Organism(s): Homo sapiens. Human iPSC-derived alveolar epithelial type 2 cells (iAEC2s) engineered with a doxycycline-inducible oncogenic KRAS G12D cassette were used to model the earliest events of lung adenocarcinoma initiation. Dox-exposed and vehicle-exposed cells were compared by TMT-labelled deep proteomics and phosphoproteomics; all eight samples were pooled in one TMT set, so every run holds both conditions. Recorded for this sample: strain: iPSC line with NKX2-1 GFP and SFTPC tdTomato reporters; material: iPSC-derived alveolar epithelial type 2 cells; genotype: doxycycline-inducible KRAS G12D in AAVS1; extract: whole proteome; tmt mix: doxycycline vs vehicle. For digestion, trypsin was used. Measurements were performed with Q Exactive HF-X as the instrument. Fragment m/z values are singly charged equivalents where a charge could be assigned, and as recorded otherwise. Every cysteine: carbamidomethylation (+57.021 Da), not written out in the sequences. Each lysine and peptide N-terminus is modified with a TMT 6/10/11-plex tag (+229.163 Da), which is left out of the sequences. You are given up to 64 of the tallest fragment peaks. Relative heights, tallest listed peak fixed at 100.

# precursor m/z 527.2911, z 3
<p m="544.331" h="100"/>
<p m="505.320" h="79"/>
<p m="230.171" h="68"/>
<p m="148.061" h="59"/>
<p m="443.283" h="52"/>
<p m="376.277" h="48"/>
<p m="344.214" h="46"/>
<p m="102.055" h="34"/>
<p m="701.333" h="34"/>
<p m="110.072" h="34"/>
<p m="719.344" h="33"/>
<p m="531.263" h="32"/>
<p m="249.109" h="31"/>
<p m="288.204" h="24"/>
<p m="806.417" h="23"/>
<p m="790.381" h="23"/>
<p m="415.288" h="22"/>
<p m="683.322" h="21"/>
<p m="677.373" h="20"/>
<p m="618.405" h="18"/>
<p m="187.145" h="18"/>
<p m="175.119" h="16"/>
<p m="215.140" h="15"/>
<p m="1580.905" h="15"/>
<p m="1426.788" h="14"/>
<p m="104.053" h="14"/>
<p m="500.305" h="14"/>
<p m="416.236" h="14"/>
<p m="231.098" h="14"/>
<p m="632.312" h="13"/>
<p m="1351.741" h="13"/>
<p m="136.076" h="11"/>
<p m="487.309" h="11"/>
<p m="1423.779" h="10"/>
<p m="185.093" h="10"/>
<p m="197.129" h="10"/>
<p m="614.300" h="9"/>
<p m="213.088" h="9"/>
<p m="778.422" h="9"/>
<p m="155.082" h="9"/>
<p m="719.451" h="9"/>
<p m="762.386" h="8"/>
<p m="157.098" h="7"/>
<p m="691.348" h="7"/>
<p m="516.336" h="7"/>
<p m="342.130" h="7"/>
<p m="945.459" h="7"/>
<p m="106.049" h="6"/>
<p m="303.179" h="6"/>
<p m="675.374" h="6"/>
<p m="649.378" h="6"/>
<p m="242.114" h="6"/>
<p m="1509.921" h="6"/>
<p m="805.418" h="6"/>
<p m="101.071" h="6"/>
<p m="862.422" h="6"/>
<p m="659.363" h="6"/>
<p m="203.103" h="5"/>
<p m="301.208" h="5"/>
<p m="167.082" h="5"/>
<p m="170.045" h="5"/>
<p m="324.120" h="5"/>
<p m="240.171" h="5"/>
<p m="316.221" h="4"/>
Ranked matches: {"ADDTSAATIEK": 0.99}
Modified residues: only the fixed ones; Calculated mass: 1578.8507 Da; Error: +0.5 ppm; Matched intensity: 37%; Bond coverage: 10 of 10; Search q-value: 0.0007; Organism: Homo sapiens
Interpreted peaks: y1 376.277, y2 505.320, y3 618.405, y4 719.451, b1 301.208, b2 416.236, b3 531.263, b4 632.312, b5 719.344, b6 790.381, y2-18 487.309, b4-18 614.300, b5-18 701.333, a5 691.348, a6 762.386, immonium E 102.055, cleaved tag 230.171